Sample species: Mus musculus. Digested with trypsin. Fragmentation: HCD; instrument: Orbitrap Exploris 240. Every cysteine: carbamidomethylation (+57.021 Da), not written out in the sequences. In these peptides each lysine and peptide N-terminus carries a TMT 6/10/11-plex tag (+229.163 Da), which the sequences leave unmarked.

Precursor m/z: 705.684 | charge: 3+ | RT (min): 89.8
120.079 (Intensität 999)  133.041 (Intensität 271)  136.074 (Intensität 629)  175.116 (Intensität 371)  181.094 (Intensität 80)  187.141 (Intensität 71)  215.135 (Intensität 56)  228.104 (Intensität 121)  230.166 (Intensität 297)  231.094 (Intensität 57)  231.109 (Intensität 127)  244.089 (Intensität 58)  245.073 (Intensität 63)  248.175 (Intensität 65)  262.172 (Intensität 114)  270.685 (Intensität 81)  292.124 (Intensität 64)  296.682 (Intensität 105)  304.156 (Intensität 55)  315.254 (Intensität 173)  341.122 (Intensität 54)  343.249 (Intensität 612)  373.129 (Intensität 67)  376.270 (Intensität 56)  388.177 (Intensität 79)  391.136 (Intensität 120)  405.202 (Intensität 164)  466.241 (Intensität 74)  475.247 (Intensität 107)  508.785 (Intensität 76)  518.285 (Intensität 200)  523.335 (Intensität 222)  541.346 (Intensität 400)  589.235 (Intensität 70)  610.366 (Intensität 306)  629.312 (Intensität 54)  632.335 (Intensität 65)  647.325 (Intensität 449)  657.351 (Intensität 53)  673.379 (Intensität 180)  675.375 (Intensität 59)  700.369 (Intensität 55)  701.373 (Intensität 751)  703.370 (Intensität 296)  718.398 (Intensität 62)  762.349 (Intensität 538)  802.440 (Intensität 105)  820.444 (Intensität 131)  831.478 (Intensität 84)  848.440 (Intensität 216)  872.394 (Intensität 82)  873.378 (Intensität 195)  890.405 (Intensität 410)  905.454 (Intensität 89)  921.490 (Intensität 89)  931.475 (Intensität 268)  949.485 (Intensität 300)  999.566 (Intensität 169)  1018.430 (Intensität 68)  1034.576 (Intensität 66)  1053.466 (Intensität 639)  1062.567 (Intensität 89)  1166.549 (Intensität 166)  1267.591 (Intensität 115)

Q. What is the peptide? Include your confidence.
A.
* IPTCFTLYQDEITER | 99%

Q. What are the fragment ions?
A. Imm-F 120.079, Imm-C(cam) 133.041, Imm-Y 136.074, y1 175.116, int(TL-CO) 187.141, int(TL) 215.135, whole tag 230.166, int(TE) 231.094, int(QD) 244.089, int(DE) 245.073, int(YQ) 292.124, y2 304.156, a1 315.254, b1 343.249, int(QDE) 373.129, y3-NH3 388.177, y3 405.202, y4 518.285, b3-H2O 523.335, b3 541.346, y5-H2O 629.312, y5 647.325, a4 673.379, b4 701.373, y6 762.349, a5 820.444, b5 848.440, y7-H2O 872.394, y7-NH3 873.378, y7 890.405, a6 921.490, b6-H2O 931.475, b6 949.485, a7 1034.576, y8 1053.466, b7 1062.567, y9 1166.549, y10 1267.591

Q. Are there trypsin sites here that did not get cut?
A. No site was missed.